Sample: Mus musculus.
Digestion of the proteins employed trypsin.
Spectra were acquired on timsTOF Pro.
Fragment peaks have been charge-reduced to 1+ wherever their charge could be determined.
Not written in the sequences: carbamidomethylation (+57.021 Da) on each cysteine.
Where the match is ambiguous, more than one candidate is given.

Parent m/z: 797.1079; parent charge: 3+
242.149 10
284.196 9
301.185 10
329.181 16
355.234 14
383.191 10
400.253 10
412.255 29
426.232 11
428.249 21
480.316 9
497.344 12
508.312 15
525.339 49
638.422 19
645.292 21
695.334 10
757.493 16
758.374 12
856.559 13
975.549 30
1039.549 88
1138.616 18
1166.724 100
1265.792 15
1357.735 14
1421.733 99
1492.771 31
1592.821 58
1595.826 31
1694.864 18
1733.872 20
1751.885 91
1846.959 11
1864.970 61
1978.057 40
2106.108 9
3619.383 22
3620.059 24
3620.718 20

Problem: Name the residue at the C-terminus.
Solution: That is arginine (R).

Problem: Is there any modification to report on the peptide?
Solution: Yes, this peptide carries oxidation on M21.

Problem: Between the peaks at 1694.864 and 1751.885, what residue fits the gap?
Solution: The two peaks differ by 57.021; this matches glycine (G), residue mass 57.021.

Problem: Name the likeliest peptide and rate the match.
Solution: AVLQLLGTTAPADVPALLHWM[Oxidation]R 99%

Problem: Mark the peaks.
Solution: 1421.733 = y12 | 1751.885 = y16 | 1039.549 = y8 | 1864.970 = y17 | 525.339 = b5 | 1978.057 = y18 | 1492.771 = y13 | 975.549 = y8-CH4SO | 412.255 = b4 | 645.292 = y4 | 1733.872 = y16-H2O | 638.422 = b6 | 1694.864 = y15 | 1138.616 = y9 | 508.312 = b5-NH3 | 1357.735 = y12-CH4SO | 355.234 = int LQL | 497.344 = a5 | 758.374 = y5 | 1846.959 = y17-H2O | 383.191 = int PADV | 242.149 = int LQ | 2106.108 = y19 | 284.196 = b3